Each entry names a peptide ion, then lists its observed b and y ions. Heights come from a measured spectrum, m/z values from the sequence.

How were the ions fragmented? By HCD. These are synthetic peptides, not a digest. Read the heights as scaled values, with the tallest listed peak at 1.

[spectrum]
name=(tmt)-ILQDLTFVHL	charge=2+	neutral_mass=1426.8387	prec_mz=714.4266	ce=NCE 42
269.161: 1.000 = y2
343.254: 0.440 = b1
368.229: 0.050 = y3
456.338: 0.300 = b2
515.298: 0.010 = y4
584.397: 0.190 = b3
699.424: 0.780 = b4
812.508: 0.260 = b5
913.556: 0.350 = b6
1060.624: 0.100 = b7
1159.692: 0.030 = b8

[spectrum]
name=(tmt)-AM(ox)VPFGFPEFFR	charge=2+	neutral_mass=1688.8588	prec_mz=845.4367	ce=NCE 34
175.119: 0.300 = y1
301.207: 0.450 = b1
322.187: 0.060 = y2
448.243: 0.460 = b2
469.256: 0.360 = y3
547.311: 0.530 = b3
572.285: 0.030 = y9(2+)
598.298: 0.020 = y4
695.351: 0.210 = y5
791.432: 0.100 = b5
842.420: 0.040 = y6
848.454: 0.110 = b6
899.441: 0.100 = y7
995.522: 0.260 = b7
1046.509: 0.060 = y8
1143.562: 1.000 = y9
1221.618: 0.070 = b9
1242.631: 0.120 = y10
1368.686: 0.030 = b10
1389.666: 0.030 = y11

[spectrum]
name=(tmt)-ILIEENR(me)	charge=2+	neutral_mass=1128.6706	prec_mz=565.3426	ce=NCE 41
189.135: 1.000 = y1
303.178: 0.940 = y2
343.254: 0.890 = b1
432.220: 0.270 = y3
456.338: 0.950 = b2
561.263: 0.120 = y4
569.422: 0.470 = b3
674.347: 0.170 = y5
698.465: 0.400 = b4
787.431: 0.320 = y6
827.508: 0.170 = b5
941.551: 0.060 = b6